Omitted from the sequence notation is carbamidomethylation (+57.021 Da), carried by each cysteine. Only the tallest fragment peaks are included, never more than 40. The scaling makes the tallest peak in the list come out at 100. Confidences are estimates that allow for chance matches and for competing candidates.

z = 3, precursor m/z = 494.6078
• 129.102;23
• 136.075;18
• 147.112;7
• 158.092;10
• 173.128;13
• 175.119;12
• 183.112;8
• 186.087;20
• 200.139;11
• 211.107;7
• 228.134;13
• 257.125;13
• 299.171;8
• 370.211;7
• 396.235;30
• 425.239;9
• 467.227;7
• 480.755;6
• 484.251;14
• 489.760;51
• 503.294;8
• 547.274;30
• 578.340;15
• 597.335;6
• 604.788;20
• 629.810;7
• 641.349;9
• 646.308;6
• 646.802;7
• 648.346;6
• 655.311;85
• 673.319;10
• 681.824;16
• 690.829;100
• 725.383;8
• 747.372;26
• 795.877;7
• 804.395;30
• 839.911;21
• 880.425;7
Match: SIKELGDHVTNLR - 90%
Elemental formula: C63H108N20O21
Monoisotopic mass: 1480.7998 Da
Share of listed intensity explained: 11%
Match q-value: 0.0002
Source protein: Ferritin heavy chain (Fth1, P09528)
Stretches of unproven order: S1-I2, K3-D7, H8-V9, T10-L12
Labelled peaks:
158.092	y1-NH3
173.128	a2
175.119	y1
183.112	b2-H2O
370.211	y6(2+)
503.294	y4
641.349	y11(2+)
725.383	b7-H2O
Looks chimeric with: INAANIATDDERDKFAGR (4+, m/z 495.00): b2 228.134, b3 299.171, b5 484.251, y5 578.340, b6 597.335

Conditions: Species: Mus musculus. Recorded for this sample: strain: C57; material: sensorimotor cortex homogenate; treatment: alpha-synuclein preformed fibrils; time: 3 months post-injection; extract: phosphopeptide enrichment (PolyMAC). The peptides come from proteins digested with trypsin. Peptides were fragmented with HCD and the spectra were recorded on Orbitrap Fusion Lumos.